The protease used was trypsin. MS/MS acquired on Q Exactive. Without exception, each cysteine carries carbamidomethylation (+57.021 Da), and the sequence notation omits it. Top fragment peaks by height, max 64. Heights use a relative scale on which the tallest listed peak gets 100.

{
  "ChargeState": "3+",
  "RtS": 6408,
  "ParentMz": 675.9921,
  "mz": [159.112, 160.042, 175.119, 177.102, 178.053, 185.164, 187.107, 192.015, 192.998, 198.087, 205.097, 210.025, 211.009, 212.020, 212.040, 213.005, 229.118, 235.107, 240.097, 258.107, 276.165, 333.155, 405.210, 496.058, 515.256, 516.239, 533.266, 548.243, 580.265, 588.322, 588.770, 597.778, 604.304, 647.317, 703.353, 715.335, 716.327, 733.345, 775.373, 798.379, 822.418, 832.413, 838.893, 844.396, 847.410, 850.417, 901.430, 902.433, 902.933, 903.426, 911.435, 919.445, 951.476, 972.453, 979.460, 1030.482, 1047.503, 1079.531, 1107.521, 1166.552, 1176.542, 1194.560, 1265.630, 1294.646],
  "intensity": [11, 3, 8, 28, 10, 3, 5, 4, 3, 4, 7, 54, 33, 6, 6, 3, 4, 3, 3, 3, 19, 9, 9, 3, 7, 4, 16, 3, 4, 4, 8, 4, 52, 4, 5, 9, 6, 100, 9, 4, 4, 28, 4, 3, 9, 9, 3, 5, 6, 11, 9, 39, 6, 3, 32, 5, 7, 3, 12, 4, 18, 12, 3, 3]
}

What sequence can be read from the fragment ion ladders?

In neutral form, the 3+ precursor at m/z 675.9921 has a mass of 2024.954 Da.

Start at 19.018 (water plus a proton) and follow the y series from the C-terminus:
y1 175.119: +156.101 = R
y2 276.165: +101.046 = T
y3 405.210: +129.045 = E
y4 533.266: +128.056 = Q
y5 604.304: +71.038 = A
y6 733.345: +129.041 = E
y7 832.413: +99.068 = V
y8 919.445: +87.032 = S
y9 1047.503: +128.058 = Q
y10 1176.542: +129.039 = E
Mass difference, last y ion to MH+: 849.42 = a gap, not read here

With a proton (1.007) as the starting point, the b ladder from the N-terminus reads:
b2 205.097: +204.090 = a gap that could be F + G
b3 333.155: +128.058 = Q
b5 588.322: +255.167 = a gap that could be R + V
b6 703.353: +115.031 = D
b7 850.417: +147.064 = F
b8 979.460: +129.043 = E
b9 1107.521: +128.061 = Q
b10 1194.560: +87.039 = S

Putting the steps together: <gap 204.090>Q<gap 255.167>DFEQSVEAQETR. This is not a full sequence.

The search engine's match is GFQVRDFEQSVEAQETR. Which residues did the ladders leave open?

204.090 Da is GF, whose residues add up to 204.090.
255.167 Da is VR, whose residues add up to 255.170.
The whole peptide comes to 2024.955 Da, against 2024.954 measured.

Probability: 99%
Explained peaks:
159.112: int SV-CO
175.119: y1
177.102: a2
187.107: int SV
205.097: b2
229.118: int VE
240.097: int EQ-H2O
258.107: int EQ
276.165: y2
333.155: b3
405.210: y3
515.256: y4-H2O
516.239: y4-NH3
533.266: y4
548.243: int RDFE
580.265: y10-NH3 2+
588.322: b5
588.770: y10 2+
597.778: b10 2+
604.304: y5
647.317: b11 2+
703.353: b6
715.335: y6-H2O
716.327: y6-NH3
733.345: y6
822.418: a7
832.413: y7
838.893: y14-NH3 2+
847.410: y14 2+
850.417: b7
901.430: y8-H2O
902.933: y15-NH3 2+
911.435: y15 2+
919.445: y8
979.460: b8
1030.482: y9-NH3
1047.503: y9
1079.531: a9
1107.521: b9
1166.552: a10
1176.542: y10
1194.560: b10